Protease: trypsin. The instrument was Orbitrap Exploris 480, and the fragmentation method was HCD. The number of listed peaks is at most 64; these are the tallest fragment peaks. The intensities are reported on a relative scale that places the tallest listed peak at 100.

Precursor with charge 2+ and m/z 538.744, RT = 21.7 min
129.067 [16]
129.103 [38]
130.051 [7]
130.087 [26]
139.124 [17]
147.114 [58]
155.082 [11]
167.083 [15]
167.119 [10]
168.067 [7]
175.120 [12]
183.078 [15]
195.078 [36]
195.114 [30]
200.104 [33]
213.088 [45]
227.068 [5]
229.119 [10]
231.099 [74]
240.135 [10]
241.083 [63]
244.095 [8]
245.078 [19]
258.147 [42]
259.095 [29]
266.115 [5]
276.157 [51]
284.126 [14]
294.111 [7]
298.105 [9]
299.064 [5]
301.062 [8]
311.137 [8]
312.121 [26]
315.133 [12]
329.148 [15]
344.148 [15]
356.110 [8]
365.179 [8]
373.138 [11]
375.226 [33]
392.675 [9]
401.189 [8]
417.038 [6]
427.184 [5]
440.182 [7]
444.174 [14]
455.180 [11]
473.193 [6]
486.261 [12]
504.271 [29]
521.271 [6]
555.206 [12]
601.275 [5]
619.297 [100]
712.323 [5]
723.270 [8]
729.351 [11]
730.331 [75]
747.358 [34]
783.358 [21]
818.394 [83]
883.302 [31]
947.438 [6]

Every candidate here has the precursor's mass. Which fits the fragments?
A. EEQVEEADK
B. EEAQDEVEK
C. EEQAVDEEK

Best fit: B

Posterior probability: 99%
Fragment matches: y5 at 619.30 | y7 at 818.39 | y6-NH3 at 730.33 | a2 at 231.10 | b2-H2O at 241.08 | y1 at 147.11 | y2 at 276.16 | y2-H2O at 258.15 | y1-H2O at 129.10 | y6 at 747.36 | y3 at 375.23 | internal AQ at 200.10 | b2 at 259.10 | y4 at 504.27 | y1-NH3 at 130.09 | b3-H2O at 312.12 | internal DE at 245.08 | internal EAQ at 329.15 | internal DEV at 344.15 | internal EAQD at 444.17 | b5-H2O at 555.21 | internal AQD at 315.13 | y4-H2O at 486.26 | y6-H2O at 729.35 | internal QDE at 373.14 | internal EV at 229.12 | internal EAQ-H2O at 311.14 | y7-NH3(2+) at 401.19 | y6-H2O(2+) at 365.18 | internal QD at 244.10 | b4-H2O at 440.18 | y8 at 947.44 | internal DEVE at 473.19 | internal DE-H2O at 227.07